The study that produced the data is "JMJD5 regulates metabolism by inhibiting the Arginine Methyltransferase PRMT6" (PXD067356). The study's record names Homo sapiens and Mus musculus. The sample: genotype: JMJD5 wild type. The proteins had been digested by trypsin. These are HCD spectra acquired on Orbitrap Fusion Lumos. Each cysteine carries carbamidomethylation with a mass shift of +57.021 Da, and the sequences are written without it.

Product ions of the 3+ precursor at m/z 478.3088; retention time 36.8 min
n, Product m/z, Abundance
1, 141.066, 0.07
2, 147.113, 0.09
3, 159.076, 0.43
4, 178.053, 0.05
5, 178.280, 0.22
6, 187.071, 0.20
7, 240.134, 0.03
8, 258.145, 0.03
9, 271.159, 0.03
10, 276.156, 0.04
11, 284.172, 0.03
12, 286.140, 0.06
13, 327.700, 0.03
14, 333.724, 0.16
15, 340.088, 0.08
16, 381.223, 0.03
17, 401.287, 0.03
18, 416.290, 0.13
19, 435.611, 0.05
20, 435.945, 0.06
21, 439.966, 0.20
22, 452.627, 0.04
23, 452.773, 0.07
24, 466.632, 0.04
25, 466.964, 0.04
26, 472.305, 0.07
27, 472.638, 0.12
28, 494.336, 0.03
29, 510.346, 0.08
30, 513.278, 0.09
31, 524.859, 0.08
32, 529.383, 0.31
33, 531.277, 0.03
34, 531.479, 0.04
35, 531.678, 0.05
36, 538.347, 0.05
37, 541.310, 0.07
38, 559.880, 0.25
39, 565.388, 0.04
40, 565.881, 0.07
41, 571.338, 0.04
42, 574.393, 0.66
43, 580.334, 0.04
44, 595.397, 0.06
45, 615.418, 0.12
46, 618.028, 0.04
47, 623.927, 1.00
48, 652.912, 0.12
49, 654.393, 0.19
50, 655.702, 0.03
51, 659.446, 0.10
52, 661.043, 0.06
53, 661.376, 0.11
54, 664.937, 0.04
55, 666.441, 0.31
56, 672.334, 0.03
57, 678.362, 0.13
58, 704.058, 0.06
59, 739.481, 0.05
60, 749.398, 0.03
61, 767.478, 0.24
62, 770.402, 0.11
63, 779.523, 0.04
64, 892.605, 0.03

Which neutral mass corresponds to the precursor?
Neutral mass: 1431.905 Da; formula: (m/z − 1.00728) × 3.

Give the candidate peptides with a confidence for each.
- DAVVRLIHLRLK | 99%

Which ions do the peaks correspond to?
y1: 147.113
a2: 159.076
b2: 187.071
a3: 258.145
b5(2+): 271.159
b3: 286.140
b6(2+): 327.700
y5(2+): 333.724
y10(3+): 416.290
y11(3+): 439.966
b8(2+): 452.773
precursor-H2O(3+): 472.305
precursor-NH3(3+): 472.638
y8(2+): 524.859
y4: 529.383
b5: 541.310
y9-NH3(2+): 565.881
y9(2+): 574.393
y10-NH3(2+): 615.418
y10(2+): 623.927
b6: 654.393
y11(2+): 659.446
y5: 666.441
a7: 739.481
b7: 767.478
y6: 779.523
y7: 892.605